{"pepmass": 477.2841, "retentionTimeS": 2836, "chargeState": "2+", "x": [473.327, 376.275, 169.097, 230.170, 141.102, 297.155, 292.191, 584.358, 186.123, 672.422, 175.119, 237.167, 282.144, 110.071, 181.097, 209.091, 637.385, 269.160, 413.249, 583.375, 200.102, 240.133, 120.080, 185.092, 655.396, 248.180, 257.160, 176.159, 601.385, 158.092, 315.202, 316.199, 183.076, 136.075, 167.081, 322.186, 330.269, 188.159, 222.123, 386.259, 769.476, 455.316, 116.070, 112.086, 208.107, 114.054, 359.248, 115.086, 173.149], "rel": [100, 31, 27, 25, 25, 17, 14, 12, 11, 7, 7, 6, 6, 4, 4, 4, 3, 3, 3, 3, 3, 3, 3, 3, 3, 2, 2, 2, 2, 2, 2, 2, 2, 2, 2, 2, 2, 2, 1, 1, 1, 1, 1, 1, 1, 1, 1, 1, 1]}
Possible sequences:
1. (ac)-AAPAQPK(tmt)	99%
Matched intensity: 75% | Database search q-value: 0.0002 | Species: Homo sapiens | Observed mass: 952.554 Da | Stretches of unproven order: none
Peak labels:
b1+ 114.05
internal AP-CO 141.10
b2-H2O+ 167.08
internal AP 169.10
b2+ 185.09
internal AQ 200.10
intact tag 230.17
internal APA 240.13
b3+ 282.14
internal PAQ 297.16
y1-NH3+ 359.25
y1+ 376.28
y2-H2O+ 455.32
y2+ 473.33
y3-H2O+ 583.38
y3-NH3+ 584.36
y3+ 601.39
y4-NH3+ 655.40
y4+ 672.42
y5+ 769.48

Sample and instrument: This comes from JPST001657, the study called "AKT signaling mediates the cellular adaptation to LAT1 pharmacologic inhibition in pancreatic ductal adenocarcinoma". Species of origin: Homo sapiens. The sample: strain: MIA PaCa-2; material: cells. The proteins had been digested by trypsin. Recorded on Q Exactive.